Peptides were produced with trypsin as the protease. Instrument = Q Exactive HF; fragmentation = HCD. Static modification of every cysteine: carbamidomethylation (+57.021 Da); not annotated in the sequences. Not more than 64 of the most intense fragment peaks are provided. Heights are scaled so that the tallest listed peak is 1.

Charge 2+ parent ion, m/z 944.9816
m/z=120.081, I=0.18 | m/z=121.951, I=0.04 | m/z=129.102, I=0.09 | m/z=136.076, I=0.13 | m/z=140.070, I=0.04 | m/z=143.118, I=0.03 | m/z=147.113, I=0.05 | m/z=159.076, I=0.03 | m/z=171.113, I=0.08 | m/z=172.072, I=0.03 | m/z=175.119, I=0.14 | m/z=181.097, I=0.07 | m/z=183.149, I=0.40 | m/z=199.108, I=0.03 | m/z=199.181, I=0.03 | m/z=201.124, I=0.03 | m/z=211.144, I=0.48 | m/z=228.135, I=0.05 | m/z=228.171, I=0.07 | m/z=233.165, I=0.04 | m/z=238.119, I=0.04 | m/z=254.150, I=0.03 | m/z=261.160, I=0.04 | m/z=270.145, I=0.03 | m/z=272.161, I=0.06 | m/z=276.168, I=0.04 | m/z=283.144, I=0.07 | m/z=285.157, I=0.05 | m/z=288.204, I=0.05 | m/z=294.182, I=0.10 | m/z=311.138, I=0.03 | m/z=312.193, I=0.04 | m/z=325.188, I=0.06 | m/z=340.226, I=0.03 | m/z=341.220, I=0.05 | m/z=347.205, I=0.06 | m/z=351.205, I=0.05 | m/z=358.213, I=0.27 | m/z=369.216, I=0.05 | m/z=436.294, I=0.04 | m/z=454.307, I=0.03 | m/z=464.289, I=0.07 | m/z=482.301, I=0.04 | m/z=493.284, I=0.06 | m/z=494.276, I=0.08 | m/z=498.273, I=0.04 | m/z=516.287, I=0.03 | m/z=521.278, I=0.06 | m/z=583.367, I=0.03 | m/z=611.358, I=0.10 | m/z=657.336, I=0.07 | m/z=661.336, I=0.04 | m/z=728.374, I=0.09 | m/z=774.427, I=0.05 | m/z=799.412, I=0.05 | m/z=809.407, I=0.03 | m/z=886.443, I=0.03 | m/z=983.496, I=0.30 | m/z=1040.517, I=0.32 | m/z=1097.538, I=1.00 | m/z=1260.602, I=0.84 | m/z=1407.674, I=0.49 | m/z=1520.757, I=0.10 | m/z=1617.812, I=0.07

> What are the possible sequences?
1. LGTPLFYGGPSAAYFATR | 99%

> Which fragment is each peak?
120.081 (immonium F); 136.076 (immonium Y); 143.118 (a2); 159.076 (internal GT); 171.113 (b2); 175.119 (y1); 181.097 (internal TP-18); 183.149 (internal PL-28); 199.108 (internal TP); 211.144 (internal PL); 233.165 (internal LF-28); 254.150 (b3-18); 261.160 (internal LF); 272.161 (b3); 276.168 (y2); 283.144 (internal FY-28); 294.182 (internal TPL-18); 311.138 (internal FY); 312.193 (internal TPL); 341.220 (a4); 347.205 (y3); 351.205 (b4-18); 358.213 (internal PLF); 369.216 (b4); 464.289 (b5-18); 482.301 (b5); 494.276 (y4); 521.278 (internal PLFY); 611.358 (b6-18); 657.336 (y5); 728.374 (y6); 774.427 (b7-18); 799.412 (y7); 809.407 (y15^2); 886.443 (y8); 983.496 (y9); 1040.517 (y10); 1097.538 (y11); 1260.602 (y12); 1407.674 (y13); 1520.757 (y14); 1617.812 (y15)

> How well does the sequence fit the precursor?
The calculated m/z comes out at 944.9832, for an error of -1.7 ppm.

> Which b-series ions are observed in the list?
b2, b3, b4 and b5.

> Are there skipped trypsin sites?
It has none.